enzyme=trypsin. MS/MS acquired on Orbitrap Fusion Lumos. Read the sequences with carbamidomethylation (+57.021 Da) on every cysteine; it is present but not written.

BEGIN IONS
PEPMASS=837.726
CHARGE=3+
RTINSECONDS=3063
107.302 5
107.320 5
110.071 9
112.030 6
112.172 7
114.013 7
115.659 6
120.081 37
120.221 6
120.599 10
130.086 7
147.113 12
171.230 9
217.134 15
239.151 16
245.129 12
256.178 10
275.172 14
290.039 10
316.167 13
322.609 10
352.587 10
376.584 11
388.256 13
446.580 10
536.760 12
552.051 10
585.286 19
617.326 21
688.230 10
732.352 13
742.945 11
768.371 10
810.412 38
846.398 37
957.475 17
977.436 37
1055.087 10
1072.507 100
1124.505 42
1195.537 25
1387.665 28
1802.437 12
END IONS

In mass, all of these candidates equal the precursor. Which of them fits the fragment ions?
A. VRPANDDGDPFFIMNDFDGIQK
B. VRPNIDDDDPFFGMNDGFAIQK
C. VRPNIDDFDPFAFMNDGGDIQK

Selected: C, VRPNIDDFDPFAFMNDGGDIQK. Tally of matched b and y ions: 5 for A, 5 for B and 16 for C.

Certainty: firm
Matched peaks: 1072.507 -> b9; 1124.505 -> y10; 810.412 -> b7; 977.436 -> y9; 846.398 -> y8; 120.081 -> b2-NH3^2+; 1387.665 -> b12; 1195.537 -> y11; 617.326 -> y6; 585.286 -> b10^2+; 957.475 -> b8; 239.151 -> b2-NH3; 217.134 -> internal PF-CO; 275.172 -> y2; 388.256 -> y3; 732.352 -> y7; 316.167 -> internal PFA; 245.129 -> internal PF; 147.113 -> y1; 536.760 -> b9^2+; 256.178 -> b2; 130.086 -> y1-NH3